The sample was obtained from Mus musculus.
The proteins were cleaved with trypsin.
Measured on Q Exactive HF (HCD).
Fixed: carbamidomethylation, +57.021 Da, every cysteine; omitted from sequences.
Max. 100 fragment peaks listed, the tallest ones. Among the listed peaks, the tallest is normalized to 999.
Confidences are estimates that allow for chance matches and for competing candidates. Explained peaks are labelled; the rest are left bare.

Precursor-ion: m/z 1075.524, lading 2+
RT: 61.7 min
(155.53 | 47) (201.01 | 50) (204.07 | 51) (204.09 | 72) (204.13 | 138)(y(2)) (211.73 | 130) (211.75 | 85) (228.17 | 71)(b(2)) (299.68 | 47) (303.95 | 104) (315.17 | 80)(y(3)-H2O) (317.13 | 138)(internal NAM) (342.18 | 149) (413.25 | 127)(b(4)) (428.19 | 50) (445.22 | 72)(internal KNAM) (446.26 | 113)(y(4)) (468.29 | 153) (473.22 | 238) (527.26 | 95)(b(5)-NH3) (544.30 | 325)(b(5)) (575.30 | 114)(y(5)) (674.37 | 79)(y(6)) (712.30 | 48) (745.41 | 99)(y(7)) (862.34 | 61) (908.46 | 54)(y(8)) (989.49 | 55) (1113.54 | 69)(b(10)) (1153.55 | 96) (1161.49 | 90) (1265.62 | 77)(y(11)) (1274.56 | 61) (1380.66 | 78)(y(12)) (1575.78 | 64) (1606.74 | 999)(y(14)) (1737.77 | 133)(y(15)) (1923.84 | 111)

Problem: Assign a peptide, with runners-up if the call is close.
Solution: {"VKNAMPEDIDEYAVEIEGK": "secure, 99%"}

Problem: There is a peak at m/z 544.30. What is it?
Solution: Ion b(5) is the peak at m/z 544.30: the first 5 residues (VKNAM), charge 1+.

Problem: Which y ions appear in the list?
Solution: y2, y4, y5, y6, y7, y8, y11, y12, y14 and y15.